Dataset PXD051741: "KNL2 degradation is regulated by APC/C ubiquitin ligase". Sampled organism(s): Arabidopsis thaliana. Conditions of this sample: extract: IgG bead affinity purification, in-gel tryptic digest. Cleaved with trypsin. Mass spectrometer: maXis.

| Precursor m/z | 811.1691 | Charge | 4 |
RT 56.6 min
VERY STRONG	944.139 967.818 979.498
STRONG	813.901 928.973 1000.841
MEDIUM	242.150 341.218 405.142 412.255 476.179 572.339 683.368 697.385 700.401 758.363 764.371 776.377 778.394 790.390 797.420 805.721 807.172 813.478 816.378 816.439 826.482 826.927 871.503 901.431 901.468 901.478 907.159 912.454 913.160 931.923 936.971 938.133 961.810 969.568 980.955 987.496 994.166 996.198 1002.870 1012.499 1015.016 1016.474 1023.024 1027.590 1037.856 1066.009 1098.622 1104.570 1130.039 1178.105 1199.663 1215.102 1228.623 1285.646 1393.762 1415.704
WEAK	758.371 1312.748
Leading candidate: LQVAPYNTFYSHLEEHITEVGIQPTINK, confident, 99%
Monoisotopic mass: 3240.6455 Da
Matched intensity: 48%
Stretches of unproven order: L1-Q2, P5-Y6, S11-H16, V20-G21, P24-K28
Fragment annotation: 242.150 [b2], 341.218 [b3], 412.255 [b4], 572.339 [y5], 683.368 [y6-NH3], 700.401 [y6], 758.363 [b19(3+)], 813.478 [y7], 944.139 [y24(3+)], 967.818 [y25(3+)], 969.568 [y9], 1000.841 [y26(3+)], 1023.024 [y18(2+)], 1098.622 [y10], 1104.570 [y19(2+)], 1178.105 [y20(2+)], 1199.663 [y11], 1215.102 [b21(2+)], 1228.623 [y21(2+)], 1285.646 [y22(2+)], 1312.748 [y12], 1415.704 [y24(2+)]